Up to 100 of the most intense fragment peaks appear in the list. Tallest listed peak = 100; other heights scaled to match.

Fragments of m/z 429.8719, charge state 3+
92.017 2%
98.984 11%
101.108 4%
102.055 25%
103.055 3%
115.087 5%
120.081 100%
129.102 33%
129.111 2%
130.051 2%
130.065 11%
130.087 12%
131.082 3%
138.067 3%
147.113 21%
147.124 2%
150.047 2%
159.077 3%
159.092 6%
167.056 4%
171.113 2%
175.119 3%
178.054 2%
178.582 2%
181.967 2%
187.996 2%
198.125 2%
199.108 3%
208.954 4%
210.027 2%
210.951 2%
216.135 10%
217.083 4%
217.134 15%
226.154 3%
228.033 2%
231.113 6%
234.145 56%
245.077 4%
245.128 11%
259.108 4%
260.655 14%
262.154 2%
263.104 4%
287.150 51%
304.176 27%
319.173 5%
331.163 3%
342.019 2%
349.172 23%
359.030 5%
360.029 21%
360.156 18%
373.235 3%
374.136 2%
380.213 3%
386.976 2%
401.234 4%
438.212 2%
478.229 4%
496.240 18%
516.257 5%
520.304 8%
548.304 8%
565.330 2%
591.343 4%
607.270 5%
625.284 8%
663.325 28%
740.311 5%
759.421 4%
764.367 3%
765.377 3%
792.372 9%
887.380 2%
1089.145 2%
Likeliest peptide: FRPFDEFDSK - confident, 99%
Modified residues: none
Chemical formula: C60H82N14O18
Explained intensity: 75%
Bond coverage: 8 of 9
Species: Leishmania tarentolae
Order not fixed by the main ion series: F1-R2
Identified fragments: 101.108 imm(K) | 102.055 imm(E) | 120.081 imm(F) | 129.102 y1-H2O+ | 130.087 y1-NH3+ | 147.113 y1+ | 216.135 y2-H2O+ | 217.083 int(DE-CO) | 217.134 int(PF-CO) | 234.145 y2+ | 245.077 int(DE) | 245.128 int(PF) | 263.104 int(FD) | 287.150 b2-NH3+ | 304.176 b2+ | 331.163 y3-H2O+ | 349.172 y3+ | 360.156 int(PFD) | 373.235 a3+ | 401.234 b3+ | 478.229 y4-H2O+ | 496.240 y4+ | 516.257 int(RPFD) | 520.304 a4+ | 548.304 b4+ | 607.270 y5-H2O+ | 625.284 y5+ | 663.325 b5+ | 740.311 y6+ | 792.372 b6+ | 887.380 y7+

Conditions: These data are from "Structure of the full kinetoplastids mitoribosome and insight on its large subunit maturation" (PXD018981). The study's record names Leishmania tarentolae and Trypanosoma cruzi cruzi. Proteins were subjected to digestion with trypsin. Measured on Q Exactive.